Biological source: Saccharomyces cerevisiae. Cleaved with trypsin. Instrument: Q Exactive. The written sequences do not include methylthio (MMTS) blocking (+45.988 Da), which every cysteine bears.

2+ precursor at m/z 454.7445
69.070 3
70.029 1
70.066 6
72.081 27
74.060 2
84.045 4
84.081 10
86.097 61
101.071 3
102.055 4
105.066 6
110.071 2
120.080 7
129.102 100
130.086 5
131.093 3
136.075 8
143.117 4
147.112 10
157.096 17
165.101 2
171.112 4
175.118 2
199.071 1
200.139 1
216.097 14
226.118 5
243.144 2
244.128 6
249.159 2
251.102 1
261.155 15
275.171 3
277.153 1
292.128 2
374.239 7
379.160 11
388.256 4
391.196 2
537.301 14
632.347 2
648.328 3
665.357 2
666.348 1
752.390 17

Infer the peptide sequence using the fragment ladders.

Precursor neutral mass is 907.474 Da (m/z 454.7445, charge state 2+).

y ions, from the C-terminus, starting at water plus a proton (19.018):
y1 147.112: +128.094 = K
y2 261.155: +114.043 = N
y3 374.239: +113.084 = L/I
y4 537.301: +163.062 = Y
y5 665.357: +128.056 = Q
y6 752.390: +87.033 = S
Delta mass, final y ion to intact peptide (MH+): 156.09 = tentatively R, or G + V, order unknown

Stepping through the b ions from the N-terminus, beginning from a proton (1.007):
b 157.096: +156.089 = tentatively R, or G + V, order unknown
b 244.128: +87.032 = S
b 648.328: +404.200 = a stretch that the mass alone does not identify
What is left from the last b ion to MH+ less water: 242.14 = tentatively E + L/I, or K + N, order unknown

So far the sequence reads [156.089 Da]SQYLNK, with masses in place of the unread parts. L stands for leucine or isoleucine, which have the same mass.

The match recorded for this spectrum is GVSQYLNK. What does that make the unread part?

- GV: calculated 156.090, observed 156.089
Its calculated mass is 907.476 Da, and the precursor gives 907.474.

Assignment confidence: very strong
Fragment assignments:
* 72.081 = V immonium
* 84.045 = Q-NH3 immonium
* 84.081 = K-NH3 immonium
* 86.097 = L/I immonium
* 101.071 = Q immonium
* 129.102 = a2
* 130.086 = y1-NH3
* 136.075 = Y immonium
* 147.112 = y1
* 157.096 = b2
* 216.097 = SQ internal
* 226.118 = b3-H2O
* 243.144 = y2-H2O
* 244.128 = b3
* 249.159 = YL-CO internal
* 261.155 = y2
* 277.153 = YL internal
* 292.128 = QY internal
* 374.239 = y3
* 379.160 = SQY internal
* 391.196 = YLN internal
* 537.301 = y4
* 648.328 = b6
* 665.357 = y5
* 752.390 = y6